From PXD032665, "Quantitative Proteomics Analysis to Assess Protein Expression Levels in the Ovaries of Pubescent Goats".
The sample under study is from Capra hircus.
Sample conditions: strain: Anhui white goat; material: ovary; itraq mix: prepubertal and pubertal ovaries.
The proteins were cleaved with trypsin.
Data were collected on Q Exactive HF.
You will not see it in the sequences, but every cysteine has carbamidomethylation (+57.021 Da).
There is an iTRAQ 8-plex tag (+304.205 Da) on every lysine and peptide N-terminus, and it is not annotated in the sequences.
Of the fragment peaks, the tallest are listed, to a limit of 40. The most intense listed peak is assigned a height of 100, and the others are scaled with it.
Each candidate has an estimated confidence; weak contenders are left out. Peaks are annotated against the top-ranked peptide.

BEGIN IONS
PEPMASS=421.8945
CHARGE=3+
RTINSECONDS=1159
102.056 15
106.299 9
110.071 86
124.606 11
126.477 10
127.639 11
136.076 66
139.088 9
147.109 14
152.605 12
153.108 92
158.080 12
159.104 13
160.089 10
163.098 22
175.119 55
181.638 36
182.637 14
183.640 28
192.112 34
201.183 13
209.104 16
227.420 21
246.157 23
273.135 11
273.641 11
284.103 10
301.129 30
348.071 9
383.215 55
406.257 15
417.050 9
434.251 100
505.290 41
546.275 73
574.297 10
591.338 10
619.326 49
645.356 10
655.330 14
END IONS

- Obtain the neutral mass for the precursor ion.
  Mass (neutral) 1262.662 Da, computed as (m/z − 1.00728) × 3.

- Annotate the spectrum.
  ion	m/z
b1	434.251
immonium H	110.071
y4	546.275
immonium Y	136.076
y1	175.119
y3	383.215
b3	619.326
b2	505.290
y3++	192.112
internal YH	301.129
y2	246.157
internal HA	209.104
a1	406.257
immonium E	102.056
internal YH-CO	273.135
y4++	273.641
a3	591.338
y5	645.356

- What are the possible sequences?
  1. EANVYHAR (firm)

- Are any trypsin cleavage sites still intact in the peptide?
  None present.